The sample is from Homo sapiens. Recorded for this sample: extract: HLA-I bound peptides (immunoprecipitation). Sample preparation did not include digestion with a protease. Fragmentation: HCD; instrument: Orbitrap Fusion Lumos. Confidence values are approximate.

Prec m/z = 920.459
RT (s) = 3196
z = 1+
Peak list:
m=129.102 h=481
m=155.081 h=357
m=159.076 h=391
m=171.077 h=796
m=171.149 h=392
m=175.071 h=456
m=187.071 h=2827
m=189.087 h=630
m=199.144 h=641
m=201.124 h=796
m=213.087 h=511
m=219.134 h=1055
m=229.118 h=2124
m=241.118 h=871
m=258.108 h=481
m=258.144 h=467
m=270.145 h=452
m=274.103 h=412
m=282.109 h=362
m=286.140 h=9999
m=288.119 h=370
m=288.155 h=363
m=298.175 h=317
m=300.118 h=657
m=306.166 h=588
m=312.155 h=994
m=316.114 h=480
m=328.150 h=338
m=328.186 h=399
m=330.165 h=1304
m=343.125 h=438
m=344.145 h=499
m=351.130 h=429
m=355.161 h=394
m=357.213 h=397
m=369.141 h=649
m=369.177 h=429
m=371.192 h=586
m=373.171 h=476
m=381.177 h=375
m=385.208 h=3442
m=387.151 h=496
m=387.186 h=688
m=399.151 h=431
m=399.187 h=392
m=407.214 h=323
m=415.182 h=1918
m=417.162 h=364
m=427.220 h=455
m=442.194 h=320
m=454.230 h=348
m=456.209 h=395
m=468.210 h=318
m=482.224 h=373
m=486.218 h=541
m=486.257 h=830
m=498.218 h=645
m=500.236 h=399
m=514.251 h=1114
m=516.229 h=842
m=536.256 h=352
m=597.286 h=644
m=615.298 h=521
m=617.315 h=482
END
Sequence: DAVVETSSL, probability 0.99
Mods: none | Monoisotopic mass: 919.4498 Da | Matched intensity: 63% | Bonds covered: 6 of 8 | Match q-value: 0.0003 | Species: Homo sapiens | Observed mass: 919.452 Da | Residues whose order the peaks leave open: D1-A2, S8-L9
Identified fragments: b(3) 286.140 | b(4) 385.208 | b(2) 187.071 | int VE 229.118 | int VET 330.165 | b(5) 514.251 | y(2) 219.134 | int VET-H2O 312.155 | a(5) 486.257 | int TS-H2O 171.077 | y(2)-H2O 201.124 | b(6)-H2O 597.286 | int VV 199.144 | int TS 189.087 | y(3) 306.166 | b(6) 615.298 | y(6)-H2O 617.315 | a(3) 258.144 | int SS 175.071 | int VVE 328.186 | a(4) 357.213 | int VV-CO 171.149 | a(2) 159.076 | y(3)-H2O 288.155 | y(5) 536.256 | y(4) 407.214